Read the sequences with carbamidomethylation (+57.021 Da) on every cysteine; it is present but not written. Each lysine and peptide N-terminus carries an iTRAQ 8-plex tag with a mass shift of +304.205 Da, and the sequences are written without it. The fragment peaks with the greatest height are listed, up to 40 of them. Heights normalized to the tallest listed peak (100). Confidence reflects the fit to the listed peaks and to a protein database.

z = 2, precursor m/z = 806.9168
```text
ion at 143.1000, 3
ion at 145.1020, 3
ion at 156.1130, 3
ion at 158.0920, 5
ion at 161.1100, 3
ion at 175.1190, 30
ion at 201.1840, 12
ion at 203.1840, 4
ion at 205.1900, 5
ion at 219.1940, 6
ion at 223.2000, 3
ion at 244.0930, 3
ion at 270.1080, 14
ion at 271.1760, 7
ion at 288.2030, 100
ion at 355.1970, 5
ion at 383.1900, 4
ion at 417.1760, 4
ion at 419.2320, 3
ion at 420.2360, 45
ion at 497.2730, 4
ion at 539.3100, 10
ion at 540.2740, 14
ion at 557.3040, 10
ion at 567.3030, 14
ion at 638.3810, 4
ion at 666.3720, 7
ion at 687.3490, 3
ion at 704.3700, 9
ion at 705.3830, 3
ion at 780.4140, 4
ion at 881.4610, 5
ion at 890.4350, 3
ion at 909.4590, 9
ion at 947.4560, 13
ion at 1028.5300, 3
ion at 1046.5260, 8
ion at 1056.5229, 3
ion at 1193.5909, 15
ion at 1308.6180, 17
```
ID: DFVGGEFPGDLR
ID confidence: 99%
Also possible: none
Formula: C66[13C]7H109N18[15N]O22 | Mass error: -0.6 ppm | Matched intensity: 83% | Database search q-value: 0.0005 | Source protein: Protein fucoxanthin chlorophyll a/c protein (Lhcf9, B7G955) | Position in protein: 136-147 | Protein's organism: Phaeodactylum tricornutum | Order taken from the database: P8-D10
Fragment ions: y1-17 158.0920; y1 175.1190; internal-GGE 244.0930; internal-PGD 270.1080; y2-17 271.1760; y2 288.2030; internal-PGDL 383.1900; internal-FPGD 417.1760; b1 420.2360; a2 539.3100; y5-17 540.2740; y5 557.3040; b2 567.3030; a3 638.3810; b3 666.3720; y6-17 687.3490; y6 704.3700; b4-18 705.3830; b5 780.4140; a6 881.4610; y8 890.4350; b6 909.4590; y9 947.4560; y10-18 1028.5300; y10 1046.5260; b7 1056.5229; y11 1193.5909

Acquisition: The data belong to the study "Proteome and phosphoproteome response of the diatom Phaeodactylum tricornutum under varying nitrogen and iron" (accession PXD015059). Source species: Phaeodactylum tricornutum. Sample details: material: cells. Proteins were digested with trypsin. Acquisition was done on LTQ Orbitrap Velos.